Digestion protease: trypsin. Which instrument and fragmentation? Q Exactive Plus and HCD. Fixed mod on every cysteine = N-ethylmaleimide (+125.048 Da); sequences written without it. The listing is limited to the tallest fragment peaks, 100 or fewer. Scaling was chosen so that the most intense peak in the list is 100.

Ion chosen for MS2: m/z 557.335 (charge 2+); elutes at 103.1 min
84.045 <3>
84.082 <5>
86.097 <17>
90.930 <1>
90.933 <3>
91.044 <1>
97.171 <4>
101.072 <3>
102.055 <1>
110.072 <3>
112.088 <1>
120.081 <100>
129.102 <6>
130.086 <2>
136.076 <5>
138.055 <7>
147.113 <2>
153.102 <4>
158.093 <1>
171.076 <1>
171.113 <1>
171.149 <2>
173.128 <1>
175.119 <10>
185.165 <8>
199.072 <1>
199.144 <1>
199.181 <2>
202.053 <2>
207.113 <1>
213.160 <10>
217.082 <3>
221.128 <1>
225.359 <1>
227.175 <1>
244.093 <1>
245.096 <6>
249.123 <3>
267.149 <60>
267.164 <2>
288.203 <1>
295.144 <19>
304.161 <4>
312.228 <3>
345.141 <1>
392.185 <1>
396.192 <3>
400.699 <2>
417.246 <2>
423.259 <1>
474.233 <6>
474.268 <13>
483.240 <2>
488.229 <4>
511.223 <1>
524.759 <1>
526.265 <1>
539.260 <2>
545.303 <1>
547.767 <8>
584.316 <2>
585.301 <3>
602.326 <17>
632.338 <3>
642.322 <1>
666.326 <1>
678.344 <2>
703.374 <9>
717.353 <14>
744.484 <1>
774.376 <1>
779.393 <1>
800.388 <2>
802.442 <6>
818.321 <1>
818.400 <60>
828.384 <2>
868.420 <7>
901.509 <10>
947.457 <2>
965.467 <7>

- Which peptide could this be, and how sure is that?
  LVVVASQELR
Assignment confidence: 99%
Runners-up: n/a

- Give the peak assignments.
  imm. E-H2O: 84.045
imm. L/I: 86.097
imm. Q: 101.072
imm. E: 102.055
imm. R-NH3: 112.088
y1-NH3: 158.093
y1: 175.119
a2: 185.165
b2: 213.160
y2: 288.203
b3: 312.228
y3: 417.246
y4: 545.303
y5: 632.338
y6: 703.374
y7: 802.442
y8: 901.509
Probable second peptide in the scan: FFTDQGLER, charge 2, m/z 556.77; its peaks: b2 295.144, y2 304.161, b3 396.192, y4 474.268, y5 602.326, y6 717.353, y7 818.400, y8 965.467